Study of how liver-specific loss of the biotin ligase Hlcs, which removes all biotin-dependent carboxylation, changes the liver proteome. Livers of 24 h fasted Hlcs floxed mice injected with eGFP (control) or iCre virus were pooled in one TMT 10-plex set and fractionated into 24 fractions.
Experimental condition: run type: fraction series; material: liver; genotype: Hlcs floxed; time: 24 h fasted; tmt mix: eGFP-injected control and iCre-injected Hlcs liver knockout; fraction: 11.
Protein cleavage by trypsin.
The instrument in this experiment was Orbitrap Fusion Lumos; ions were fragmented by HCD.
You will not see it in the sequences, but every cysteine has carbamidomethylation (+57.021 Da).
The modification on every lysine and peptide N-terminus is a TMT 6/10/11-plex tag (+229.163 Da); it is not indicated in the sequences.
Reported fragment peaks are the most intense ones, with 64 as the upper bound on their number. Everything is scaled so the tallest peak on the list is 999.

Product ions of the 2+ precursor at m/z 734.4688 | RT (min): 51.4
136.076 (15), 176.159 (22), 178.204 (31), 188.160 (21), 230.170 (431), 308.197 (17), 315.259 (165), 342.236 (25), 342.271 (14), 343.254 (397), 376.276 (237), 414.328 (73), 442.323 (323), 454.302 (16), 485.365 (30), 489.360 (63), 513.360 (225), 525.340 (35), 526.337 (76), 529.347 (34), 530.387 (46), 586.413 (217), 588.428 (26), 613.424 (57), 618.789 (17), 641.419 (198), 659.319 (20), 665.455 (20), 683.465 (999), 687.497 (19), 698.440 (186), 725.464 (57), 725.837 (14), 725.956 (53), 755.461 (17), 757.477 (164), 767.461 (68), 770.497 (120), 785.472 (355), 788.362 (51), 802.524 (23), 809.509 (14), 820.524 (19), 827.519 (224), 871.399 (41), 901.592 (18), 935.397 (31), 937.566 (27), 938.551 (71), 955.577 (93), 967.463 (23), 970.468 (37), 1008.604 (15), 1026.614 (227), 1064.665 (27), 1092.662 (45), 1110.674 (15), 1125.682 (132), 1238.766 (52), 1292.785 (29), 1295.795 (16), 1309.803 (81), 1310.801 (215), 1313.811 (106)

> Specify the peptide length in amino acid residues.
A total of 10 residues.

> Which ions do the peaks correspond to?
| m/z | ion |
|---|---|
| 376.276 | y1 +K |
| 489.360 | y2 +L |
| 586.413 | y3 +P |
| 683.465 | y4 +P |
| 770.497 | y5 +S |
| 827.519 | y6 +G |
| 955.577 | y7 +Q |
| 1026.614 | y8 +A |
| 1125.682 | y9 +V |
| 343.254 | b1 +L |
| 442.323 | b2 +V |
| 513.360 | b3 +A |
| 641.419 | b4 +Q |
| 698.440 | b5 +G |
| 785.472 | b6 +S |
| 1092.662 | b9 +PPL |
| 665.455 | y4-18 |
| 809.509 | y6-18 |
| 937.566 | y7-18 |
| 938.551 | y7-17 |
| 1008.604 | y8-18 |
| 767.461 | b6-18 |
| 315.259 | a1 |
| 414.328 | a2 |
| 485.365 | a3 |
| 613.424 | a4 |
| 757.477 | a6 |
| 1064.665 | a9 |
| 725.464 | parent-18^2 |
| 725.956 | parent-17^2 |
| 308.197 | PPL internal |
| 230.170 | tag ion |

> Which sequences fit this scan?
LVAQGSPPLK
Reliability: 99%
Probably mixed in: EEGNEM(ox)VHEVDVVIK, 3+, precursor 734.39. Ions: y3 588.428, b4 659.319, y4 687.497, b5 788.362, y5 802.524, y6 901.592, b6 935.397